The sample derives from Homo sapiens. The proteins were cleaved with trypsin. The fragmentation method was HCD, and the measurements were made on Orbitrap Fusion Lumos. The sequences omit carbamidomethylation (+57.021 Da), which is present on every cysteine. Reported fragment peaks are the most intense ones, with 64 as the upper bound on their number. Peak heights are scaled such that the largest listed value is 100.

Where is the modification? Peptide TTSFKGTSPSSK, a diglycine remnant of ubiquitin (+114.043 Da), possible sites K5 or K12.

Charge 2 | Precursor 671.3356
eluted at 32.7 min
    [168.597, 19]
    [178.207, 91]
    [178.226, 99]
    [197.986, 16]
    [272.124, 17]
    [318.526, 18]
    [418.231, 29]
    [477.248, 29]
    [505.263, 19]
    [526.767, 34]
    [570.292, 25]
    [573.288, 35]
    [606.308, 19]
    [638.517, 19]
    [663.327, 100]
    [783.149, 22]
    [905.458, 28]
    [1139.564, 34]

Supporting ion data: y4 at 418.231, y6 at 606.308 and y7 at 663.327. Fit: K5, not K12. The site is K5, and the peptide is written TTSFK[GG]GTSPSSK.

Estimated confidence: 99%
Peak assignments: 272.124: b3-H2O, 418.231: y4, 505.263: y5, 526.767: y9++, 570.292: y10++, 606.308: y6, 663.327: y7, 905.458: y8, 1139.564: y10